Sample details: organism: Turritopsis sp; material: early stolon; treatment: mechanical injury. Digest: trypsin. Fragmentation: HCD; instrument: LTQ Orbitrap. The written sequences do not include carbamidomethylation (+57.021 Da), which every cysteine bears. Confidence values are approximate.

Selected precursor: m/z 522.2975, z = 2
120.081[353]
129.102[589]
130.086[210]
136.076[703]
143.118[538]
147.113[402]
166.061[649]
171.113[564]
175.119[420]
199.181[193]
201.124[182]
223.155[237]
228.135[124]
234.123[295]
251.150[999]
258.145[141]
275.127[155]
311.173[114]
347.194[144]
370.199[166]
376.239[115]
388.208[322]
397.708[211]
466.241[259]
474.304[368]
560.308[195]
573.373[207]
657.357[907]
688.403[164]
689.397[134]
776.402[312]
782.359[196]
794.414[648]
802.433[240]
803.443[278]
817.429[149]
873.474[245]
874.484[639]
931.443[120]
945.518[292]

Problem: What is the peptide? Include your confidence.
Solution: VAANDVVSIR
Confidence: confident

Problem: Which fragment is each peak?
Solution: a2 at 143.118 | b2 at 171.113 | y1 at 175.119 | y4 at 474.304 | y5 at 573.373 | y6 at 688.403 | y7 at 802.433 | y8 at 873.474

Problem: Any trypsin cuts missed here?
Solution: None present.

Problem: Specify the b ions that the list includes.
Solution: b2.